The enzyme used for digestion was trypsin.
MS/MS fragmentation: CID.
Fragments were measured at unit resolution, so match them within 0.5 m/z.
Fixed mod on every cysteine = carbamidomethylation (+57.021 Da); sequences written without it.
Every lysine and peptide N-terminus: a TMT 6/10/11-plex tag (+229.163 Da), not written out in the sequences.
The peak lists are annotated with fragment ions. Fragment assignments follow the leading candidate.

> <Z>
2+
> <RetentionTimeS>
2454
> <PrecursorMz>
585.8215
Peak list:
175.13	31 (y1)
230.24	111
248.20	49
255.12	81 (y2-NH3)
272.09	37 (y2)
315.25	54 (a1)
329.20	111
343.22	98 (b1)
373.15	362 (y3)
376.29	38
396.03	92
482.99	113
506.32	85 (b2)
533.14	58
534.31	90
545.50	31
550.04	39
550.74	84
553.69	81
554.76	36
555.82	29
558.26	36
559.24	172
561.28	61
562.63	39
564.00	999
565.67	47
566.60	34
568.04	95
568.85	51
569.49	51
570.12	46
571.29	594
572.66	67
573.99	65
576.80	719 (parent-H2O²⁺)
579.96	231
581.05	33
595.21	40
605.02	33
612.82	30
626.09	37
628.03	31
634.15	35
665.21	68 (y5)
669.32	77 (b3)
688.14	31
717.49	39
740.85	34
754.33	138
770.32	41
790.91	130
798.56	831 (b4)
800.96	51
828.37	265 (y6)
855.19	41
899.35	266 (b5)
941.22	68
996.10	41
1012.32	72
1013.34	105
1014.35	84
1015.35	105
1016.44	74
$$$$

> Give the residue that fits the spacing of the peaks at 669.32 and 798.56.
Gap of 129.24 observed, consistent with residue mass 129.04 for glutamate (E).

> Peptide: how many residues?
7 amino acid residues.

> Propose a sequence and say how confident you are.
LYYETPR
Confidence in the match: 99%
Also possible: none

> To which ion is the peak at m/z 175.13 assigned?
The peak at m/z 175.13 is y1: the last residue (R), charge 1+.

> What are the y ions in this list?
y1, y2, y3, y5 and y6.